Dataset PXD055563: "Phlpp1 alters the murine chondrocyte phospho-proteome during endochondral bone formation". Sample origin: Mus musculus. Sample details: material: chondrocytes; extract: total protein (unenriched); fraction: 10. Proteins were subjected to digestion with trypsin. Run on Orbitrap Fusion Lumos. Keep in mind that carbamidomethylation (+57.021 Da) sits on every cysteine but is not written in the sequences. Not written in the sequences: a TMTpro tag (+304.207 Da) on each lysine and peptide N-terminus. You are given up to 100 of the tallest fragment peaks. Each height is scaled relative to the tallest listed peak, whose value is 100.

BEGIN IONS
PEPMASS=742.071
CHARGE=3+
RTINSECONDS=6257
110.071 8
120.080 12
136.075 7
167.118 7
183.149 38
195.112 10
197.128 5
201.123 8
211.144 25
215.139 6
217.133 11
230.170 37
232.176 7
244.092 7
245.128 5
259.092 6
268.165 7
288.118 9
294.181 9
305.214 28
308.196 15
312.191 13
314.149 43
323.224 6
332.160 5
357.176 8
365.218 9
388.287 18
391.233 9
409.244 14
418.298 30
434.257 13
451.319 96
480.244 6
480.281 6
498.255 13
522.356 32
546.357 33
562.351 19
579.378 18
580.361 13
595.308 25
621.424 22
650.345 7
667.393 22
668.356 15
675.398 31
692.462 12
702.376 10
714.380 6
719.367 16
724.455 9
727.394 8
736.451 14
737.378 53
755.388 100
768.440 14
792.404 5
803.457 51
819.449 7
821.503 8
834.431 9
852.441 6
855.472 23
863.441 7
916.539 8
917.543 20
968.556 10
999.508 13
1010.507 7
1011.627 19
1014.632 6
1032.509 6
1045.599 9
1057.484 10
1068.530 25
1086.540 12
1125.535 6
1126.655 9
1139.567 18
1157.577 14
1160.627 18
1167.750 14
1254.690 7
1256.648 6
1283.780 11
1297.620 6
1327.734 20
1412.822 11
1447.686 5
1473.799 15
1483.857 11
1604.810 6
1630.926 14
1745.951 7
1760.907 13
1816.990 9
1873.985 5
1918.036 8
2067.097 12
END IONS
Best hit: EFSSPFSAVISTSEK
Confidence in the match: confident
Mods: only the fixed ones
Chemical formula: C88[13C]14H160N18[15N]4O32
Calculated monoisotopic mass: 2223.1920 Da
Bond coverage: 13 of 14
Protein: Inositol polyphosphate 1-phosphatase (Inpp1, P49442)
Location: 252-266
Taxon: Mus musculus
Measured neutral mass: 2223.191 Da
Residues the ladder does not order: F2-S3
Fragment matches:
ion	m/z
y1	451.319
y2	580.361
y3	667.393
y4	768.440
y5	855.472
y6	968.556
b1	434.257
b3	668.356
b4	755.388
b5	852.441
b6	999.508
b7	1086.540
b8	1157.577
b9	1256.648
y2-H2O	562.351
b3-H2O	650.345
b4-H2O	737.378
b5-H2O	834.431
b7-H2O	1068.530
b8-H2O	1139.567
a4	727.394
int(SPF-H2O)	314.149
int(SPF)	332.160
imm(F)	120.080
intact tag	305.214
Probably co-isolated: LQEQLQDLEELQK (3+, m/z 741.42): b2 546.357, y2 579.378, b3 675.398, y3 692.462, b4 803.457, y4 821.503, b5 916.539